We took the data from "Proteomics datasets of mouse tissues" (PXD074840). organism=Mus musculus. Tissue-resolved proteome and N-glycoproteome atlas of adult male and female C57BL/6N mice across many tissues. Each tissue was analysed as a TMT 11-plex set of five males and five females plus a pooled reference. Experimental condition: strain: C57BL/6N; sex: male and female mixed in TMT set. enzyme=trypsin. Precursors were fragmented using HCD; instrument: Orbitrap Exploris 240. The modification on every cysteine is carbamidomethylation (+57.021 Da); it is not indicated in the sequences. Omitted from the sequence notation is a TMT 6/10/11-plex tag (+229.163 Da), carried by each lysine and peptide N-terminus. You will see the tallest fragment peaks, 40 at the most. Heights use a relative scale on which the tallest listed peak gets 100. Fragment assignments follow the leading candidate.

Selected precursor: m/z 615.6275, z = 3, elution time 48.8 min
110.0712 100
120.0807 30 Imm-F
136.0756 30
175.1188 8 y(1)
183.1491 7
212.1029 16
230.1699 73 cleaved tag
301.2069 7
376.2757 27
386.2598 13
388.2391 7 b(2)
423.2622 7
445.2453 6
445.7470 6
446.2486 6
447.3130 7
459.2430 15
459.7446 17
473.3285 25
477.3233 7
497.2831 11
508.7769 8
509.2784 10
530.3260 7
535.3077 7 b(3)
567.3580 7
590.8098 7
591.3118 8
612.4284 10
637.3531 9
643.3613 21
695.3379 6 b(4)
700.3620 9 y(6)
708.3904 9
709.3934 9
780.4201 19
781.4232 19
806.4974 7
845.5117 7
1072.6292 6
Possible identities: {"GTFCSFDTPDEAIR": "good, 90%"}
Modifications: only the fixed ones
Calculated mass: 1843.8614 Da
Precursor mass error: -0.4 ppm
Explained intensity: 23%
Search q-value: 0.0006
From protein: 4-aminobutyrate aminotransferase, mitochondrial (Abat, P61922)
Taxon: Mus musculus
Probable co-eluting peptide: ALNDHHVYLEGTLLKPNM[Oxidation]VTAGHACTK/6 at m/z 616.50, with y(1) at 376.2757, y(2) at 477.3233, y(3) at 637.3531, b(4) at 643.3613, y(4) at 708.3904, b(5) at 780.4201